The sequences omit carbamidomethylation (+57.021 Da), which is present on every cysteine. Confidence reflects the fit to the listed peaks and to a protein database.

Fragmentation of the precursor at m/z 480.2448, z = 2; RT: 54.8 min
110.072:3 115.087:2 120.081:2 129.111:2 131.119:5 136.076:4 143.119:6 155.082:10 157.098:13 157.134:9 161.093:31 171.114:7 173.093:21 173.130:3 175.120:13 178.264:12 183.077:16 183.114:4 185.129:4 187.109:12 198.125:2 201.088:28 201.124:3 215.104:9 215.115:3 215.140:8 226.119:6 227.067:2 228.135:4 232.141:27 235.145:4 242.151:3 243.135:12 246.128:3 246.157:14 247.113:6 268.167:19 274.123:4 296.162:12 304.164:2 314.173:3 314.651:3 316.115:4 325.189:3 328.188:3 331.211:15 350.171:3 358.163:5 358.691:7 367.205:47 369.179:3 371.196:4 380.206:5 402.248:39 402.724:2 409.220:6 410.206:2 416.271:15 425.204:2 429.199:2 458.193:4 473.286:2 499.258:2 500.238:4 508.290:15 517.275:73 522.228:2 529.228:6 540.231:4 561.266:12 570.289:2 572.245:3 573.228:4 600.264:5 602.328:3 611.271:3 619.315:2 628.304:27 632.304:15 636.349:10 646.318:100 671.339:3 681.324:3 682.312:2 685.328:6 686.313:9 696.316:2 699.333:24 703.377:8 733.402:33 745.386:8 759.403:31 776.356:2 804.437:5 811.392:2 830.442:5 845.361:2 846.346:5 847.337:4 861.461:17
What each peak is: y1 175.120 | y2 232.141 | y3 331.211 | y4 402.248 | y5 517.275 | y6 646.318 | y7 759.403 | y7 2+ 380.206 | y8 830.442 | b2 201.088 | b3 314.173 | y2-NH3 215.115 | y6-H2O 628.304 | y7-H2O 2+ 371.196 | b2-H2O 183.077 | b3-H2O 296.162 | b4-H2O 425.204 | b5-H2O 540.231 | b6-H2O 611.271 | a2 173.093 | int. AV-CO 143.119 | int. VG 157.098 | int. AI-CO 157.134 | int. AV 171.114 | int. AI 185.129 | int. IE-CO 215.140 | int. AVG 228.135 | int. IE 243.135 | int. EDA 316.115 | int. IED 358.163 | int. AIED 429.199
ID: EAIEDAVGR, 0.99
Modifications: none; Formula: C39H66N12O16; Precursor mass error: +3.2 ppm; Intensity explained: 51%; Bond coverage: 8 of 8; Protein match: Hypothetical conserved protein (RHE_CH02340, Q2K7R6); Location: 2011-2019; Taxon: Rhizobium etli; Measured neutral mass: 958.475 Da; Residues whose order the peaks leave open: none

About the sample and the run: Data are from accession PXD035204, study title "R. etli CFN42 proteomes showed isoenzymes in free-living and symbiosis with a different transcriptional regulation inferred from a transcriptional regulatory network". Organism of origin: Rhizobium etli CFN 42. Sample details: strain: CFN42; material: bacteroids from root nodules; setting: symbiosis with Phaseolus vulgaris; time: 18 days post-inoculation. Protein cleavage by trypsin. Peptides were fragmented with HCD and the spectra were recorded on LTQ.